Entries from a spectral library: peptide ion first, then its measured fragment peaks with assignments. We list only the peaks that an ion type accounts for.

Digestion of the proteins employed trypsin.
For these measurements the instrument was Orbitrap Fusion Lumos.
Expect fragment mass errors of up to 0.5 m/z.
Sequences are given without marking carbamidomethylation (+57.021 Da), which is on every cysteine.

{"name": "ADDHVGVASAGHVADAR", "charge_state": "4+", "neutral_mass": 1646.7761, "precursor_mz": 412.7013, "x": [246.1, 363.3, 398.9, 432.3, 439.2, 442.4, 477.8, 488.1, 526.3, 531.3, 538.3, 555.9, 595.3, 605.5, 666.4, 668.4, 694.3, 725.4, 726.3, 796.5, 883.5, 954.5], "abundance": [10000, 2905, 3760, 5088, 2491, 7598, 5044, 1471, 4780, 6924, 1478, 4307, 7466, 1423, 2771, 2146, 4871, 3845, 1360, 2211, 1913, 1418], "ann": ["y2", "y7^2", "y8^2", "y4", "b4", "y9^2", "y10^2", "y15^3", "y16^3", "y5", "b5", "y12^2", "b6", "y13^2", "a7", "y6", "b7", "y7", "y7 iso1", "y8", "y9", "y10"]}
Confidence: 99%